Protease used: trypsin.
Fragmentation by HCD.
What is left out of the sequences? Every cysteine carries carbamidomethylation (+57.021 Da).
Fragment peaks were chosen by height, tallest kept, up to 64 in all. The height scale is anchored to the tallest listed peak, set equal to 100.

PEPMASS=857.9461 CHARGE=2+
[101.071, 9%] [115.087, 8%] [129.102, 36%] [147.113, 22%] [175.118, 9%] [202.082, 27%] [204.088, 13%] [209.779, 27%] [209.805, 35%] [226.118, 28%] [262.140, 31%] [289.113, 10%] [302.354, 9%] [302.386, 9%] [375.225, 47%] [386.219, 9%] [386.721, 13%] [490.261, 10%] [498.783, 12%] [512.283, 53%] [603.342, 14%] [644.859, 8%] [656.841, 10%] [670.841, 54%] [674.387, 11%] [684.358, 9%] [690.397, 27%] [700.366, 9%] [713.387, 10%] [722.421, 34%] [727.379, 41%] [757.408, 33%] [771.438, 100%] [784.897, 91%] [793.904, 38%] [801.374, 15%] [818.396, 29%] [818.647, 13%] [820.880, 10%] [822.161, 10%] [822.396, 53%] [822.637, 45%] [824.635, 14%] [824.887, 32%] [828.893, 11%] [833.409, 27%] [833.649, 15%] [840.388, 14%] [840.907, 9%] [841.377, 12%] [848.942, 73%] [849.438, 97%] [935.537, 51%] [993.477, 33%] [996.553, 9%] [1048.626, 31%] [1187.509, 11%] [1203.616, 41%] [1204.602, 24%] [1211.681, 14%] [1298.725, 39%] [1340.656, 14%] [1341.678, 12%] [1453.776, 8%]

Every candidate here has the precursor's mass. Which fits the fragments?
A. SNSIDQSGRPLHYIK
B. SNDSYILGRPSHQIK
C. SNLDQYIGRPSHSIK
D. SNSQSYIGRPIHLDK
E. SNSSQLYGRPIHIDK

Best fit: D

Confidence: 0.99
Identified fragments: {"y_1": 147.113, "y_2": 262.140, "y_3": 375.225, "y_4": 512.283, "y_6": 722.421, "y_8": 935.537, "y_9": 1048.626, "y_10": 1211.681, "y_11": 1298.725, "y_13^2": 757.408, "b_2": 202.082, "b_3": 289.113, "b_9": 993.477, "b_11": 1203.616, "b_12": 1340.656, "b_12^2": 670.841, "b_13": 1453.776, "b_13^2": 727.379, "b_14^2": 784.897, "y_1-18": 129.102, "p-18^2": 848.942, "p-17^2": 849.438, "imm Q": 101.071}